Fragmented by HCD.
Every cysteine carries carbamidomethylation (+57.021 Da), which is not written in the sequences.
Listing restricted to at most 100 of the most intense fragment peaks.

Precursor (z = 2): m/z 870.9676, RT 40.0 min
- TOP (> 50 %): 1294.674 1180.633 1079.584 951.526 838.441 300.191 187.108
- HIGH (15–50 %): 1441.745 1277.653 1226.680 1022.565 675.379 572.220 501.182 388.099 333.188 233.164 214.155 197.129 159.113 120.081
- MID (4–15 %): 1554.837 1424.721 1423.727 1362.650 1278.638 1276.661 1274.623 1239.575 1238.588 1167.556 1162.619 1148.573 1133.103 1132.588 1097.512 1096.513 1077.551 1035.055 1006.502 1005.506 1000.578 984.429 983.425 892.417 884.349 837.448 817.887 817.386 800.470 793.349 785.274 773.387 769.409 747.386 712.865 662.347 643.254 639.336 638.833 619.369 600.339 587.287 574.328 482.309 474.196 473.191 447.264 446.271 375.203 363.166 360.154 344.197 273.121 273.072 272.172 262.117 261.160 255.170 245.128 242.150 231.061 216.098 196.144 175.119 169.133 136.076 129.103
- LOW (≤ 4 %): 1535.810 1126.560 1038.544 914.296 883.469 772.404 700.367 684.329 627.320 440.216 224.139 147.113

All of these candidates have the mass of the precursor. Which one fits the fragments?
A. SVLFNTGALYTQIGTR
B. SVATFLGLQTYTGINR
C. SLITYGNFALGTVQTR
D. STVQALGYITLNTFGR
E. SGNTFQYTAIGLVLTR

Option: A; peptide: SVLFNTGALYTQIGTR. b and y ions matched in the spectrum: 17 for A, 3 for B, 1 for C, 2 for D and 2 for E.

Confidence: 0.99
Identified fragments: 120.08: Imm-F, 136.08: Imm-Y, 159.11: a(2), 175.12: y(1), 187.11: b(2), 214.16: int(QI-CO), 216.10: int(NT), 233.16: int(LF-CO), 242.15: int(QI), 261.16: int(LF), 262.12: int(FN), 273.12: int(NTG), 300.19: b(3), 333.19: y(3), 363.17: int(FNT), 375.20: int(LFN), 446.27: y(4), 447.26: b(4), 574.33: y(5), 638.83: y(12)-H2O 2+, 639.34: y(12)-H2O 2+ 13C, 662.35: b(6), 675.38: y(6), 712.87: y(13)-NH3 2+, 769.41: y(14)-NH3 2+, 772.40: b(8)-H2O, 773.39: b(8)-NH3, 838.44: y(7), 951.53: y(8), 1022.57: y(9), 1079.58: y(10), 1162.62: y(11)-H2O, 1180.63: y(11), 1276.66: y(12)-H2O, 1277.65: b(12)-H2O, 1278.64: b(12)-NH3, 1294.67: y(12), 1423.73: y(13)-H2O, 1424.72: y(13)-NH3, 1441.75: y(13), 1554.84: y(14)